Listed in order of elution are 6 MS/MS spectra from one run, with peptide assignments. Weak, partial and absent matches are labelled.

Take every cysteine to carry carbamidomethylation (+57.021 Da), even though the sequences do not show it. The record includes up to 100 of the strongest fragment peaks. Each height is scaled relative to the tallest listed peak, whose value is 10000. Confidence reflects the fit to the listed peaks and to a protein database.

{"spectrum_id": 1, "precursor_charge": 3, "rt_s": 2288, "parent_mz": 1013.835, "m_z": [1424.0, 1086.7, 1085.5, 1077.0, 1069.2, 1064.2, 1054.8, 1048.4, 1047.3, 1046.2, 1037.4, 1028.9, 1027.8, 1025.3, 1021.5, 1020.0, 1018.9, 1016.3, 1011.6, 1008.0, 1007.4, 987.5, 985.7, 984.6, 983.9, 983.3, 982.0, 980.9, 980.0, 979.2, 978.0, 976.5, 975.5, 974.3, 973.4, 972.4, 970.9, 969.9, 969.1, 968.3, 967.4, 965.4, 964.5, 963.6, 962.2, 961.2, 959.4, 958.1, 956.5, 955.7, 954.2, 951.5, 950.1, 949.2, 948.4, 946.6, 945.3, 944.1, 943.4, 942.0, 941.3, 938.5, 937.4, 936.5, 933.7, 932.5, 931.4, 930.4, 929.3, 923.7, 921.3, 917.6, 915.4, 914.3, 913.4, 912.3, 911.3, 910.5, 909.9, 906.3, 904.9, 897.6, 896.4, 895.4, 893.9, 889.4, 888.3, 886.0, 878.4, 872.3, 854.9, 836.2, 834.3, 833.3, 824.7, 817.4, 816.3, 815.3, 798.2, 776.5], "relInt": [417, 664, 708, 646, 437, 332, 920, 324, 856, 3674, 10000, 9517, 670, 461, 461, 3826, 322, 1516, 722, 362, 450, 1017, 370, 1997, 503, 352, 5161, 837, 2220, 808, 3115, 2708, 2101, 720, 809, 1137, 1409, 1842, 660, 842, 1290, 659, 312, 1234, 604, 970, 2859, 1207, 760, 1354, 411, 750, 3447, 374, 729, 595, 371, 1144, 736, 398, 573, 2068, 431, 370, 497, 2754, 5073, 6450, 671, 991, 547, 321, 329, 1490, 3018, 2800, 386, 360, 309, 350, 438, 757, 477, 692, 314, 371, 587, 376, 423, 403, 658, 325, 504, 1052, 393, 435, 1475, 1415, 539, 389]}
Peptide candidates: unassigned

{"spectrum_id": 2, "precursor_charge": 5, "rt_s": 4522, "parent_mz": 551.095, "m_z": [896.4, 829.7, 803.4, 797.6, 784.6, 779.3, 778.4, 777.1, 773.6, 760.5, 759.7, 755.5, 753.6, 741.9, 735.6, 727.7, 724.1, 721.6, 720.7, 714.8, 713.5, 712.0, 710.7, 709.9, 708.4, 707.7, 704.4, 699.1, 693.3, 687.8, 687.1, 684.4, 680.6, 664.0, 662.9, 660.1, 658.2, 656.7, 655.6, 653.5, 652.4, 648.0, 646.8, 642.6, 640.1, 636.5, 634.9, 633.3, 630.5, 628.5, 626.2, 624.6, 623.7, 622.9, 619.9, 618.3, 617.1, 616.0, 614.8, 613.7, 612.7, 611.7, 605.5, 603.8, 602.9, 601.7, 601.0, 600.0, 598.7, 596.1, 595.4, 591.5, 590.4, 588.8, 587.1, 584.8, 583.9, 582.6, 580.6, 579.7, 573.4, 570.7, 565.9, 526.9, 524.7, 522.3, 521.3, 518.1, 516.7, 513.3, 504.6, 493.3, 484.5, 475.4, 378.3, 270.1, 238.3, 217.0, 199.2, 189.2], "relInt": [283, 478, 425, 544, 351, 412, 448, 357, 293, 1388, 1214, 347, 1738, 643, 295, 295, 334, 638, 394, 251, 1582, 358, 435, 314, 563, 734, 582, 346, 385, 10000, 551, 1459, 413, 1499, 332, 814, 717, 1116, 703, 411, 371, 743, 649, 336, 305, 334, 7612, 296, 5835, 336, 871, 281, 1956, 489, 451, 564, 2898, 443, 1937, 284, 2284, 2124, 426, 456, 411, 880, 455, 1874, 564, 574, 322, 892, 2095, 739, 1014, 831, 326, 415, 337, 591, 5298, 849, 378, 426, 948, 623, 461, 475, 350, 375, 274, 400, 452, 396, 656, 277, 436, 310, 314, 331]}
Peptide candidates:
- DTALEKYKSYLLQHREWDSKLK [0.98]
Monoisotopic mass: 2750.4392 Da
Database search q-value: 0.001
From protein: Probable 26S proteasome subunit rpt4 (rpt4, O74445)
Protein's organism: Schizosaccharomyces pombe
Matched peaks: 590.4: y5, 600.0: y9 2+, 664.0: y10 2+, 601.7: y14 3+, 217.0: b2, 656.7: b11 2+, 713.5: b12 2+, 591.5: y5 13C

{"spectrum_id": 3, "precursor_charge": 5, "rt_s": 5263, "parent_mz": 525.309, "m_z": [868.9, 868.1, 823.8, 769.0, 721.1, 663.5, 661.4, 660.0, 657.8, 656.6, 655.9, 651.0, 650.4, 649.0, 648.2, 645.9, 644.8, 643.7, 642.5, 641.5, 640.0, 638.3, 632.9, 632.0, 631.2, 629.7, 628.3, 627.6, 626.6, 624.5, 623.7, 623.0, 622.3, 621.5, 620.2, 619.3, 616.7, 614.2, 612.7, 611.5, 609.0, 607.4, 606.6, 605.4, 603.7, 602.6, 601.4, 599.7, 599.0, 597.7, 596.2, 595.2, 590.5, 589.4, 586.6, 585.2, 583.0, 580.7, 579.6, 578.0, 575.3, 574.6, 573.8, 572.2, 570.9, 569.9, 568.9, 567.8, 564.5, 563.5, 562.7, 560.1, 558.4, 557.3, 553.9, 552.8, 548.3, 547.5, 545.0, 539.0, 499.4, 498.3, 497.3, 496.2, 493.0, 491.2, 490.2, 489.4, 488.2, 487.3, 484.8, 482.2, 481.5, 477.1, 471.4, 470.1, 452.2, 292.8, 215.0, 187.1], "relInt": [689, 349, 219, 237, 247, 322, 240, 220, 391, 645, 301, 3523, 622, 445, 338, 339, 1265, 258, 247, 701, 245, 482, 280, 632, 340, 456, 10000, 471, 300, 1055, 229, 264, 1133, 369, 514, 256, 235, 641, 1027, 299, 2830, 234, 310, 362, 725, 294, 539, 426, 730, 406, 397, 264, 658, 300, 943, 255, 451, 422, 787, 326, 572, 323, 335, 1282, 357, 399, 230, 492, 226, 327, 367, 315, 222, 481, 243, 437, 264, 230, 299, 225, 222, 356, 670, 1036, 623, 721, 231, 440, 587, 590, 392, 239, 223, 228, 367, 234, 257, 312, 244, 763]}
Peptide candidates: no peptide assigned

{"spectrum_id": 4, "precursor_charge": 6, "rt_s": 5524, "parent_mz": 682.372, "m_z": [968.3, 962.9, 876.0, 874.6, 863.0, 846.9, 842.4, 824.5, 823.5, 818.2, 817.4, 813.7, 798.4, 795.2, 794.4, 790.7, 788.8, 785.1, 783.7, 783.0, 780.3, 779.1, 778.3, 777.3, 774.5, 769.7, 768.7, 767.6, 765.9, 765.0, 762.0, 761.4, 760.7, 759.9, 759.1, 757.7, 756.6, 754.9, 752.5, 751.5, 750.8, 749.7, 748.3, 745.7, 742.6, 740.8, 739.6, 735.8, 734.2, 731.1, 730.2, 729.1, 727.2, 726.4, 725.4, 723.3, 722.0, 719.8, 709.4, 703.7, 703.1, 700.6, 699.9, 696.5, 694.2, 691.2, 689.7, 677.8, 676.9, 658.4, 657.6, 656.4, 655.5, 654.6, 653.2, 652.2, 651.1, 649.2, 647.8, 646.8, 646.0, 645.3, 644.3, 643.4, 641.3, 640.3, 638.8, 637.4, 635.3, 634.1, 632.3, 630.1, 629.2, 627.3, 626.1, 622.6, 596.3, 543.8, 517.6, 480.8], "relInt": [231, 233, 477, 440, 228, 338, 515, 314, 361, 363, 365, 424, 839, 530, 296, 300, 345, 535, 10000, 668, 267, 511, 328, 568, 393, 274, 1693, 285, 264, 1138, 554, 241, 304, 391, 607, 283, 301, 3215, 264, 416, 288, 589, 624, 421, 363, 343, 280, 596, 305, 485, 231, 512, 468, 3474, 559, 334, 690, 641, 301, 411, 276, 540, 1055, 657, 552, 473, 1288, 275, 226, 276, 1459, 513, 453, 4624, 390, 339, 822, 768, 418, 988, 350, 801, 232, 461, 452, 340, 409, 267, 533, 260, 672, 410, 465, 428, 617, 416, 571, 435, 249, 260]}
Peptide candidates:
- DRNAARVLFVHRNVPGVLRQVNELFIDHNIKSQFS [0.90]
Monoisotopic mass: 4088.1933 Da
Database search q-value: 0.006
From protein: Putative D-3-phosphoglycerate dehydrogenase (SPCC364.07, P87228)
Protein's organism: Schizosaccharomyces pombe
Matched peaks: 596.3: y5, 709.4: y6

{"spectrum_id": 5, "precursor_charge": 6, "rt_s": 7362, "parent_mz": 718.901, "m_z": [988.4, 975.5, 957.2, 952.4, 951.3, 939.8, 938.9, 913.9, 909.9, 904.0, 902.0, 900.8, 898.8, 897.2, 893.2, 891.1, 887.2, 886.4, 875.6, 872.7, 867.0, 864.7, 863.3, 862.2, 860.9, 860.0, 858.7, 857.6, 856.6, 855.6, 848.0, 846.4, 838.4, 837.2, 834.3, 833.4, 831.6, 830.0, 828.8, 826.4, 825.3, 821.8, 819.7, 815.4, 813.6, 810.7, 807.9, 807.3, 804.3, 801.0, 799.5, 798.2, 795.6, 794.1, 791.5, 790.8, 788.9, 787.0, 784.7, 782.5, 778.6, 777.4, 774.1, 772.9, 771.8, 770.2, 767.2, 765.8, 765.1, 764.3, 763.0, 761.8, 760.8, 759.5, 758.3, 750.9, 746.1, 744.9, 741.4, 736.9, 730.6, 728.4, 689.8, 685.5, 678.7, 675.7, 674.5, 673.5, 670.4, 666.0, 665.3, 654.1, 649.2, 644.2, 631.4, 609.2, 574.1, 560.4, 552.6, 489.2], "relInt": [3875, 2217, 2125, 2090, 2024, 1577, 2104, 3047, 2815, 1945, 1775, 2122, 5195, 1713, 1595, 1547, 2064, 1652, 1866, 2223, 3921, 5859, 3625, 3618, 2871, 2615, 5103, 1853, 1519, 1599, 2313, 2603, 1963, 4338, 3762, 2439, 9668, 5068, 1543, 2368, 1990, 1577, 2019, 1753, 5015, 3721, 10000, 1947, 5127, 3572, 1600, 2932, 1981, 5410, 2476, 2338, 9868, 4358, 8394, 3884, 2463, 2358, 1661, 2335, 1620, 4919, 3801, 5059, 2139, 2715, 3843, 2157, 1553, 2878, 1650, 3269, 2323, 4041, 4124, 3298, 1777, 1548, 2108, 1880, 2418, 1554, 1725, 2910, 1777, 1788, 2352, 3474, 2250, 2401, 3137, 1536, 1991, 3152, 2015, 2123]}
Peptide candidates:
- (ac)-SFDAEKQLAIAAVRRASYLTEKVFNQLIKEKSAAGALTK [0.85]
Monoisotopic mass: 4307.3642 Da
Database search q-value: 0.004
From protein: 3'(2'),5'-bisphosphate nucleotidase (tol1, O94505)
Protein's organism: Schizosaccharomyces pombe
Matched peaks: 489.2: y5, 560.4: y6, 631.4: y7, 846.4: y9, 975.5: y10

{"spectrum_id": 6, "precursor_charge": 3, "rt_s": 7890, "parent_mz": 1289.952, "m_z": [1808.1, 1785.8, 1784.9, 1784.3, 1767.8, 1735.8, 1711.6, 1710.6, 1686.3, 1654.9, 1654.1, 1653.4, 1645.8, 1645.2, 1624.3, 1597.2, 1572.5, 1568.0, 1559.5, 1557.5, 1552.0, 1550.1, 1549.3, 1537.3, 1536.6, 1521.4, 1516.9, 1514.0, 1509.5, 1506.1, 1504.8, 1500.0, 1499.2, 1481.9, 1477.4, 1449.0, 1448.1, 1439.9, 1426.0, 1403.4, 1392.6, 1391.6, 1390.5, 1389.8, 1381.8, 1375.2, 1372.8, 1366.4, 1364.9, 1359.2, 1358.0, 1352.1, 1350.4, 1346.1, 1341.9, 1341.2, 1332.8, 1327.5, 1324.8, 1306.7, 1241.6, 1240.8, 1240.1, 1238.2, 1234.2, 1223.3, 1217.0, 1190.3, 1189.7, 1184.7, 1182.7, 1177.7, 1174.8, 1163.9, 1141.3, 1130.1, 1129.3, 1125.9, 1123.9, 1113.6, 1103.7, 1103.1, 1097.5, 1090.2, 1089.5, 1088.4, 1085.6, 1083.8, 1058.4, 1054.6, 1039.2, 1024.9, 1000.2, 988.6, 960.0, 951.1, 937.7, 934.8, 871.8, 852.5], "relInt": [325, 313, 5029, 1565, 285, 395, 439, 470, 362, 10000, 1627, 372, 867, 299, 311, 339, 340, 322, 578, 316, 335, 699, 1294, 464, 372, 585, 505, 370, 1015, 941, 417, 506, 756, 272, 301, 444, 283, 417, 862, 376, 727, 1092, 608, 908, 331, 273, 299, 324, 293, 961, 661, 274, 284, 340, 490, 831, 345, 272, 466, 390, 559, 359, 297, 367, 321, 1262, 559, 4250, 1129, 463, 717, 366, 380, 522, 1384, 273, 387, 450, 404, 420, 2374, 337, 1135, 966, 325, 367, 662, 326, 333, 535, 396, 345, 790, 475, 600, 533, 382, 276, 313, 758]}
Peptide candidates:
- DSVPYPLTTLTNTLQFTTKEIDIHTGEPEEEGYE [0.95]
Monoisotopic mass: 3866.8262 Da
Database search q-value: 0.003
From protein: Probable coatomer subunit gamma (sec21, P87140)
Protein's organism: Schizosaccharomyces pombe
Matched peaks: 852.5: y7, 1389.8: y12, 1391.6: y24 2+, 1654.1: y29 2+, 1784.3: y31 2+, 1189.7: y31 3+, 1516.9: b14, 1103.7: y19-H2O 2+

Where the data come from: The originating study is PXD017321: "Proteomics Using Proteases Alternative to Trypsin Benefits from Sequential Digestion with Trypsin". The sample derives from Schizosaccharomyces pombe OY26. Cells lysed in RIPA with protease inhibitors, short in-gel run on 4-12% Bis-Tris gel, reduction/alkylation, in-gel digestion (AspN or GluC, 16 h), C18 StageTip desalting; nanoLC C18 110 min gradient, Orbitrap Elite, top-20 CID in ion trap. Sample details: strain: oy26; material: whole cell lysate; extract: in-gel digest with AspN. Proteins were digested with Asp-N. Acquisition: CID on LTQ Orbitrap Elite. Low-resolution MS/MS; allow 0.5 m/z on fragment masses.